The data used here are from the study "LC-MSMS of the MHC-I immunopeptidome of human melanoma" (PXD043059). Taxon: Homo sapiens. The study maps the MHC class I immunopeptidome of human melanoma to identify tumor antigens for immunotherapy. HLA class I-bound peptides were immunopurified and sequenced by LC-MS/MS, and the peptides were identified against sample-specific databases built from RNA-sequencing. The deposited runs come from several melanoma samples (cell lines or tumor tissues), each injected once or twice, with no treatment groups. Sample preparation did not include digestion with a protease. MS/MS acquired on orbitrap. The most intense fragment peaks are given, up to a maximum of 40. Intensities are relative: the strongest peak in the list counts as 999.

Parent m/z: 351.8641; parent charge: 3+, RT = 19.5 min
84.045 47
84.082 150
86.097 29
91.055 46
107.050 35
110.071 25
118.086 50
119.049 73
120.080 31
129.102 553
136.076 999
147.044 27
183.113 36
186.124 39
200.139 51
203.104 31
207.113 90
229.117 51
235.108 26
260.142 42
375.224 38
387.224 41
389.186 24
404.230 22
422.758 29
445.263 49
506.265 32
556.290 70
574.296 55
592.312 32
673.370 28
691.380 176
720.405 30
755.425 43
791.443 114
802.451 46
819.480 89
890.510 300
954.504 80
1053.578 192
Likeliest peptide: YAKGKMKEV
How sure: 99%
Mods: none; Mass error: +1.5 ppm; From protein: Arrestin domain-containing protein 3 (ARRDC3, Q96B67); Protein's organism: Homo sapiens; Precursor neutral mass: 1052.570 Da
Explained peaks: Y immonium 136.076 | y8 890.510 | precursor 1053.578 | y6 691.380 | K-NH3 immonium 84.082 | a2 207.113 | y7 819.480 | int(AK) 200.139 | y2-H2O 229.117 | y1 118.086 | int(KGKM) 445.263 | E-H2O immonium 84.045 | y7-NH3 802.451 | int(KM) 260.142 | int(KG) 186.124 | y3 375.224 | y4 506.265 | y6-H2O 673.370 | b2 235.108 | int(MKE) 389.186 | b7++ 404.230